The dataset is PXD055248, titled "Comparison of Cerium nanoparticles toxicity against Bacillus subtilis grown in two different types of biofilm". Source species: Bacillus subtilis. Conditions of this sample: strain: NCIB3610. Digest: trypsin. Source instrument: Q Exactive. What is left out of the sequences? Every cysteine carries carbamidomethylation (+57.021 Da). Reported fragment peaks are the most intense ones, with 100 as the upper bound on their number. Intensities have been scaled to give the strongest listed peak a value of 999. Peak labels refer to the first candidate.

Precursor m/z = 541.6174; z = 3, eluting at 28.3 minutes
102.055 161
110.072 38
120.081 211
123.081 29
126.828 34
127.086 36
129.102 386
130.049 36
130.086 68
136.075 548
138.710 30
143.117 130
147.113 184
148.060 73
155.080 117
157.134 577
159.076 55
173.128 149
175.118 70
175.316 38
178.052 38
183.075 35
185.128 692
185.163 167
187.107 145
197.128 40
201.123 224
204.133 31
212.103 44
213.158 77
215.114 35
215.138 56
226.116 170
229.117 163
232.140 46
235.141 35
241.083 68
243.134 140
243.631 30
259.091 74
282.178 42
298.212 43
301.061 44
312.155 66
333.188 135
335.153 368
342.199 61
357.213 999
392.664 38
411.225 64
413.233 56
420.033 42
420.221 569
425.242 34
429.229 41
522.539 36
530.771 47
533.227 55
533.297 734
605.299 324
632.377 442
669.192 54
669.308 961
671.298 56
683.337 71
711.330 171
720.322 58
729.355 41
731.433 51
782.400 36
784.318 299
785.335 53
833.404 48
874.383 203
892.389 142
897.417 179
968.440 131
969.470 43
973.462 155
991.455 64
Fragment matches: 175.118 (y1 +R); 232.140 (y2 +G); 333.188 (y3 +T); 420.221 (y4 +S); 533.297 (y5 +I); 632.377 (y6 +V); 731.433 (y7 +V); 729.355 (b7); 892.389 (b8 +Y); 991.455 (b9 +V); 215.114 (y2-NH3); 357.213 (y7-H2O²⁺); 183.075 (b2-H2O); 711.330 (b7-H2O); 874.383 (b8-H2O); 973.462 (b9-H2O); 102.055 (a1); 136.075 (Imm-Y)
Possible identities:
1. EAEDKGVYVVISTGR	very strong
Modifications: none
Elemental formula: C70H115N19O25
Precursor mass error: -0.5 ppm
Matched intensity: 37%
Backbone bonds with an ion: 8 of 14
Measured neutral mass: 1621.830 Da
Order not shown by the fragments: E1-V7